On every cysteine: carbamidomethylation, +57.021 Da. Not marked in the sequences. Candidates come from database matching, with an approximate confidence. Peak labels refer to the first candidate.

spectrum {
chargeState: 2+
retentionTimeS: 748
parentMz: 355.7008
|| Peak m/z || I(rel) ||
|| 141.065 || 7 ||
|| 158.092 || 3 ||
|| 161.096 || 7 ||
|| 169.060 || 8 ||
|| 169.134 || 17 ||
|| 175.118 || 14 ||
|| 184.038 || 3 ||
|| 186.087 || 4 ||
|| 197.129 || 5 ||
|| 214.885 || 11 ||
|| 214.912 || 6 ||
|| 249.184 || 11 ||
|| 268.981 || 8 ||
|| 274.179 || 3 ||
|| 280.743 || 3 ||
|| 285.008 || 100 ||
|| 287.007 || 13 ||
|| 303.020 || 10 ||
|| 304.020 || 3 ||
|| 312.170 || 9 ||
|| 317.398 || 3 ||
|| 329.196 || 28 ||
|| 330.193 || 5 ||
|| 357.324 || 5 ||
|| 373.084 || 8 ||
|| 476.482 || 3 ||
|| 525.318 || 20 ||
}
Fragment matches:
  158.09 a2
  169.06 b2-NH3
  175.12 y1
  186.09 b2
  312.17 y3-NH3
  329.20 y3
  525.32 y5
Best candidate: ANPVPGR (0.90)
Modifications: none
Precursor error: -0.1 ppm
Share of listed intensity explained: 27%
Bonds covered: 3 of 6
Organism: Mycobacterium tuberculosis
Residues whose order the peaks leave open: A1-N2, P3-V4, P5-G6

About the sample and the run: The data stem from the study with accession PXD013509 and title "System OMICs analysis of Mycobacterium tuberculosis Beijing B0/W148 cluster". The origin of the sample is Mycobacterium tuberculosis. Sample conditions: material: cells; medium: Middlebrook 7H9 with OADC; extract: whole-cell lysate, in-gel trypsin digest. The proteins underwent trypsin digestion. The data come from Q Exactive.